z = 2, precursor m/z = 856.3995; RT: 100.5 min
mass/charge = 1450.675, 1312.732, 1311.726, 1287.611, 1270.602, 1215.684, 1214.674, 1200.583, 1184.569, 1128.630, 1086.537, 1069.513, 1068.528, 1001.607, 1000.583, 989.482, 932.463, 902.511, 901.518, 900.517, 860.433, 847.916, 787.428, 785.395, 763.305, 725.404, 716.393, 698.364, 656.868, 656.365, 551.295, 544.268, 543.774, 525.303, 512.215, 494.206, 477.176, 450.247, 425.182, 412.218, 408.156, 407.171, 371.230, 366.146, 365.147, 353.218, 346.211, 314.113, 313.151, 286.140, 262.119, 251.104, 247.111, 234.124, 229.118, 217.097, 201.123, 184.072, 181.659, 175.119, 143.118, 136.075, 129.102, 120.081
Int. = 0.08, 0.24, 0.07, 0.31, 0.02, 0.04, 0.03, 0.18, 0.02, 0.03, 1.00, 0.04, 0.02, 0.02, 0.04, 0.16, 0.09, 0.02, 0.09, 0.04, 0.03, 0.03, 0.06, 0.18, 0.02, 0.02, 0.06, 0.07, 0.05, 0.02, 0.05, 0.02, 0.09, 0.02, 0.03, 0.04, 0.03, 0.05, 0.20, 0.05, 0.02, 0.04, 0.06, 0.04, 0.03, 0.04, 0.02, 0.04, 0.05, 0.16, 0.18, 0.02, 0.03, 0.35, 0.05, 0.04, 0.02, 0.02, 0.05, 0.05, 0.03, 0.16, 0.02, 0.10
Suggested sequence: NFYSNPGFSFTGFAR, 99%
PTMs: none; Molecular formula: C81H106N20O22; Calculated mass: 1710.7791 Da; Intensity explained: 67%; Cleavages seen: 11 of 14; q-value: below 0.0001; From protein: Penicillin-binding protein 1A (ponA1, P71707); Neutral mass: 1710.784 Da
Interpreted peaks:
y10	1086.537
a2	234.124
y12	1287.611
b3	425.182
y7	785.395
y11	1200.583
b2	262.119
Y immonium	136.075
y9	989.482
F immonium	120.081
y10++	543.774
y8	932.463
y13	1450.675
y6	698.364
y4	450.247
y1	175.119
y5	551.295
y10-NH3	1069.513
b4-H2O	494.206
b3-H2O	407.171
int YSN	365.147
b4	512.215
b3-NH3	408.156
y10-H2O	1068.528
b7-NH3	763.305
int YS	251.104

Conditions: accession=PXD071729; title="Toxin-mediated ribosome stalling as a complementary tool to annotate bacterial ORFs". The biological material was derived from Mycobacterium tuberculosis H37Rv. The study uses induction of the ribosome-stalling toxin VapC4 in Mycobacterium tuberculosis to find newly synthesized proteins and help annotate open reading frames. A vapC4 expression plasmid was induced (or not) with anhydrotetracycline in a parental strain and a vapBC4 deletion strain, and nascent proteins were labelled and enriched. The digesting enzyme was trypsin. The instrument used was Orbitrap Eclipse.